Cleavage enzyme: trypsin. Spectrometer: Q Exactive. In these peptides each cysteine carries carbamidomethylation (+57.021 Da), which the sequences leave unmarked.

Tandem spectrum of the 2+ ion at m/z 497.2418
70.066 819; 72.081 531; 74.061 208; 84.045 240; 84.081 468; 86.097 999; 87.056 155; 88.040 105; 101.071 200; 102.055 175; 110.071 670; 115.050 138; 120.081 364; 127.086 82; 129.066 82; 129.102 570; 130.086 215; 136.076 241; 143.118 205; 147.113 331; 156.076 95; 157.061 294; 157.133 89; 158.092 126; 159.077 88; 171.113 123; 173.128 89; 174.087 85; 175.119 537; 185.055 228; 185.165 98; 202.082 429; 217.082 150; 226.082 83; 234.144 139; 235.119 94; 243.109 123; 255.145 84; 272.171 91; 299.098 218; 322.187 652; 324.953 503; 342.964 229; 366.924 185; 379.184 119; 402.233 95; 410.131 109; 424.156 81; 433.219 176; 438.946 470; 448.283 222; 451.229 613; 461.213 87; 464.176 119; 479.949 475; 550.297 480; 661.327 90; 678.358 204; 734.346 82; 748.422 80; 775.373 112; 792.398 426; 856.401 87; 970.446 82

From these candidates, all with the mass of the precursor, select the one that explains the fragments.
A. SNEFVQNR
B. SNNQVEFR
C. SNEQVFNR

B, peptide SNNQVEFR.

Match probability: 99%
Peak assignments:
| m/z | ion |
|---|---|
| 175.119 | y1 |
| 322.187 | y2 |
| 451.229 | y3 |
| 550.297 | y4 |
| 678.358 | y5 |
| 792.398 | y6 |
| 202.082 | b2 |
| 158.092 | y1-NH3 |
| 433.219 | y3-H2O |
| 661.327 | y5-NH3 |
| 775.373 | y6-NH3 |
| 185.055 | b2-NH3 |
| 299.098 | b3-NH3 |
| 174.087 | a2 |
| 72.081 | Imm-V |
| 84.045 | Imm-E-H2O |
| 87.056 | Imm-N |
| 101.071 | Imm-Q |
| 102.055 | Imm-E |
| 120.081 | Imm-F |